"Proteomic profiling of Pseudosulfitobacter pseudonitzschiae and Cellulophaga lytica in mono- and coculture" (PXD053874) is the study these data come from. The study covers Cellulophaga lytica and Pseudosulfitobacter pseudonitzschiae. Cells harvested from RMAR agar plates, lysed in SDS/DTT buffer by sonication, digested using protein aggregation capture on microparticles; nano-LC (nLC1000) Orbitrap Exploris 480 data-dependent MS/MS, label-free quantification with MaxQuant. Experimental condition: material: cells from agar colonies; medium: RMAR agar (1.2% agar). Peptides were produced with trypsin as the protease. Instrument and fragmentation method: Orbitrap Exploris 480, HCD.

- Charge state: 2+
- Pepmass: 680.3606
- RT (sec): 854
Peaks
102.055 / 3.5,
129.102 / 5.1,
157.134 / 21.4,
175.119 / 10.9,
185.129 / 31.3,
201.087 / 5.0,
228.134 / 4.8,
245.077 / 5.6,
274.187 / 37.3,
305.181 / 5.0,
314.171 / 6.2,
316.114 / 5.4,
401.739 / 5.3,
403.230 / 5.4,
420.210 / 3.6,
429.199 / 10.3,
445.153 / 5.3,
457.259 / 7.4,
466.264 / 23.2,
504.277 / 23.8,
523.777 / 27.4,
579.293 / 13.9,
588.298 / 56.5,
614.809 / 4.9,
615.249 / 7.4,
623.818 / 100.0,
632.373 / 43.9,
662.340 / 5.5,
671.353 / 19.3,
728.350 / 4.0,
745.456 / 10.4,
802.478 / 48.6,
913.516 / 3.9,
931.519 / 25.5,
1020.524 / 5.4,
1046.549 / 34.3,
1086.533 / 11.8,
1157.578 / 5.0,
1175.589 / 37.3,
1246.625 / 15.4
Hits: {"IAEDEGIKTEVR": 0.99}
Molecular formula: C57H98N16O22 | Precursor error: +1.8 ppm | Intensity explained: 95% | Protein match: Branched-chain-amino-acid aminotransferase (Celly_0337, F0RHR3) | Position in protein: 267-278 | Protein's organism: Cellulophaga lytica | Order not fixed by the main ion series: none
Assignments: 102.055 -> imm(E), 157.134 -> a2, 175.119 -> y1, 185.129 -> b2, 201.087 -> int. AE, 245.077 -> int. ED, 274.187 -> y2, 314.171 -> b3, 316.114 -> int. AED, 401.739 -> y7++, 403.230 -> y3, 420.210 -> b8-NH3++, 429.199 -> b4, 445.153 -> int. AEDE, 457.259 -> y8-H2O++, 466.264 -> y8++, 504.277 -> y4, 523.777 -> y9++, 579.293 -> y10-H2O++, 588.298 -> y10++, 614.809 -> y11-H2O++, 623.818 -> y11++, 632.373 -> y5, 671.353 -> parent-H2O++, 728.350 -> b7, 745.456 -> y6, 802.478 -> y7, 913.516 -> y8-H2O, 931.519 -> y8, 1046.549 -> y9, 1086.533 -> b10, 1157.578 -> y10-H2O, 1175.589 -> y10, 1246.625 -> y11